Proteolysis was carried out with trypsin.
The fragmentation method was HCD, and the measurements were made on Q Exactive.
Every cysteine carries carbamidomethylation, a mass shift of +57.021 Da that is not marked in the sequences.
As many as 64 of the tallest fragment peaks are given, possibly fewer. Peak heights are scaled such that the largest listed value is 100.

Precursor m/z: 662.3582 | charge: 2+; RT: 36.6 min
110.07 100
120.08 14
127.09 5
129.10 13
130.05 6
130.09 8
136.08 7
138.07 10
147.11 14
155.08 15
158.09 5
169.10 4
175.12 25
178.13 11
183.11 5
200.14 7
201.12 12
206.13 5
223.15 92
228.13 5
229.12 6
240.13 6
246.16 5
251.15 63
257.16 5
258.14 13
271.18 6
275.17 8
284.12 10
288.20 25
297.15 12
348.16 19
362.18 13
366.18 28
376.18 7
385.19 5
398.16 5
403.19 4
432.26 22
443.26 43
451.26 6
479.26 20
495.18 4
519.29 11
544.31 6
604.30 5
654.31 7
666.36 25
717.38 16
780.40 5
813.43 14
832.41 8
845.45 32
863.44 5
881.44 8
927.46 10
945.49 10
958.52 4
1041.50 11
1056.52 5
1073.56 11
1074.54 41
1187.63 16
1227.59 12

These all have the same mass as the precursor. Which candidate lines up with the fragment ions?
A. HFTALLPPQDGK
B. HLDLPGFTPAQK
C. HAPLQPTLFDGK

The answer is B.

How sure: confident, 99%
Annotated peaks:
- 110.07: imm. H
- 223.15: a2
- 251.15: b2
- 443.26: y4
- 845.45: y8
- 366.18: b3
- 479.26: b4
- 348.16: b3-H2O
- 155.08: int(PG)
- 120.08: imm. F
- 147.11: y1
- 258.14: y2-NH3
- 129.10: y1-H2O
- 297.15: int(PAQ)
- 201.12: int(LD-CO)
- 1073.56: y10
- 275.17: y2
- 130.09: y1-NH3
- 881.44: b8
- 544.31: y5
- 229.12: int(LD)
- 451.26: a4
- 780.40: b7
- 257.16: y2-H2O
- 127.09: int(PG-CO)
- 863.44: b8-H2O
- 403.19: int(PGFT)
- 169.10: int(PA)
- 958.52: y9